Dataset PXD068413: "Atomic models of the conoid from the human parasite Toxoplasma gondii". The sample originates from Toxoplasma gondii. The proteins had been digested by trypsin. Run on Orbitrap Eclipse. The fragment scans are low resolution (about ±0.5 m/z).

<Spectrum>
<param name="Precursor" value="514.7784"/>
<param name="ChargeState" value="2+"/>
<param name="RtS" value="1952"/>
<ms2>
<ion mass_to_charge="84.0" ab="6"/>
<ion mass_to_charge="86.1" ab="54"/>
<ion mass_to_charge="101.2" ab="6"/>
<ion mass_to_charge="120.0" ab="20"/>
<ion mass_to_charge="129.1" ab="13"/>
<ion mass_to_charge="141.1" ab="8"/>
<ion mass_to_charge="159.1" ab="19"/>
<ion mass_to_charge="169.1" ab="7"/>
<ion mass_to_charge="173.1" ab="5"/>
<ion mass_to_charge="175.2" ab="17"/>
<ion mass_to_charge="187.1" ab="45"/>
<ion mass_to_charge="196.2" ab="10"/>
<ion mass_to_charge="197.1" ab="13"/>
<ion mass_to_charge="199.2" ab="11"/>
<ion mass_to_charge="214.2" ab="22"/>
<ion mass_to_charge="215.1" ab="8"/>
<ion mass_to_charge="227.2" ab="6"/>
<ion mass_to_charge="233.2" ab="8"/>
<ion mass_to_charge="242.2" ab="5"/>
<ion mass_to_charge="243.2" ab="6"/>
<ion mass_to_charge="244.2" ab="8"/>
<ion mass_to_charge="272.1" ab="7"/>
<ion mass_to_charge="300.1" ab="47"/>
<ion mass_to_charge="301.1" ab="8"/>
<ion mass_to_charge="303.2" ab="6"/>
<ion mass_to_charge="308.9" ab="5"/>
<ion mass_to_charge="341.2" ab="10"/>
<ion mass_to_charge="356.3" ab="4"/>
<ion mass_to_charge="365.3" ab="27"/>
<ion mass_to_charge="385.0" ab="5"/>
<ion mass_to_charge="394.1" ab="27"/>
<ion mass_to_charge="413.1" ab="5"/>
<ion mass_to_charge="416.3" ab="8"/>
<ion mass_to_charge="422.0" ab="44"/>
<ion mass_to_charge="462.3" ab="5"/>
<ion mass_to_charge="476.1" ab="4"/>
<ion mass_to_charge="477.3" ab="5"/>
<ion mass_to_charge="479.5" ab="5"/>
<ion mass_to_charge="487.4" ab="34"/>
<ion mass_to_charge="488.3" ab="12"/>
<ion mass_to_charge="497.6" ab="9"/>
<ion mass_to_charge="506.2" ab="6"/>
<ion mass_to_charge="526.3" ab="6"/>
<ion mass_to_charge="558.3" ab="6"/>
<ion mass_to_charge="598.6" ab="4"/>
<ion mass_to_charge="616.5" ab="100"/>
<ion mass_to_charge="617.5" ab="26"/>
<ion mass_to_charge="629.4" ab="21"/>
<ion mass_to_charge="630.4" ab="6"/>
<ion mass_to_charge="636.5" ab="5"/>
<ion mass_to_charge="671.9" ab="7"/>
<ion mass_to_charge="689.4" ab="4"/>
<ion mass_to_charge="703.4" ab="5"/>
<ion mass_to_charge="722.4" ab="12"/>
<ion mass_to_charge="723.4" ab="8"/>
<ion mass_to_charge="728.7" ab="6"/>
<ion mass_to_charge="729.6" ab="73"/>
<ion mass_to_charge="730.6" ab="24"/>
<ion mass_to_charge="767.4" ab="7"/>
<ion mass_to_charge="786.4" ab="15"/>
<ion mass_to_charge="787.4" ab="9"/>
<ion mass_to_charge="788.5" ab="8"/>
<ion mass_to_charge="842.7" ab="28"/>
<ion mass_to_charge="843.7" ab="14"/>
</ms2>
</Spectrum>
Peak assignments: 175.2 -> y1+ | 487.4 -> y4+ | 558.3 -> y5+ | 629.4 -> y6+ | 129.1 -> b2+ | 341.2 -> y3-H2O+ | 101.2 -> a2+ | 86.1 -> imm(L/I) | 488.3 -> y4+ M+1 | 630.4 -> y6+ M+1
Best hit: GAGDVAAQLAR
Estimated probability: 0.99
Chemical formula: C42H73N15O15
Theoretical neutral mass: 1027.5411 Da
Precursor mass error: +1.2 ppm
Intensity explained: 19%
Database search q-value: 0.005
Order not shown by the fragments: G1-A2, G3-V5, Q8-A10